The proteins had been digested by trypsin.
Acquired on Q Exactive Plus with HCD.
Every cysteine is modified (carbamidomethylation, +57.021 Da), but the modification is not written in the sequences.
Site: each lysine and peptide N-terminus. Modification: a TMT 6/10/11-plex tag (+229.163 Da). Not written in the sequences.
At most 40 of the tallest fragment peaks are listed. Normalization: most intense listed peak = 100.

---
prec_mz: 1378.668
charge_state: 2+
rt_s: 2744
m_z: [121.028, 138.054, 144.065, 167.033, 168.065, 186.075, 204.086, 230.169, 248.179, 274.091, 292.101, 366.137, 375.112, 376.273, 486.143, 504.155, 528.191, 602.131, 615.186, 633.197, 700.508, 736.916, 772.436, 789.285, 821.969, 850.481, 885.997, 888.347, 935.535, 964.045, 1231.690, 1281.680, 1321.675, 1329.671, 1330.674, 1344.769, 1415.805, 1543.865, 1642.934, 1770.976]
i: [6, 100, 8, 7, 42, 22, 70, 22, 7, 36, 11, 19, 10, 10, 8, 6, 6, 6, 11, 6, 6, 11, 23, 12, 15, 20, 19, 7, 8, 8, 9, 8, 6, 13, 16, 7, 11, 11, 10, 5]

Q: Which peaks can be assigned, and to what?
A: 230.169 intact tag, 375.112 y4-H3PO4+, 504.155 y5-H3PO4+, 602.131 y5+, 633.197 y6-H3PO4+, 700.508 b2+, 772.436 b11++, 789.285 y8-H3PO4+, 821.969 b12++, 850.481 b13++, 885.997 b14++, 888.347 y9-H3PO4+, 935.535 b15++, 964.045 b16++, 1231.690 b7+, 1329.671 p-H3PO4++, 1344.769 b8+, 1415.805 b9+, 1543.865 b11+, 1642.934 b12+, 1770.976 b14+

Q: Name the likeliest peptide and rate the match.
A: LKGSEEELAGAVGAVGVEEGDS[Phospho]D, 99%

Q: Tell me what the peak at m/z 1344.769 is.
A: The ion observed at m/z 1344.769 is b8+. It represents the first 8 residues (LKGSEEEL), charge 1+.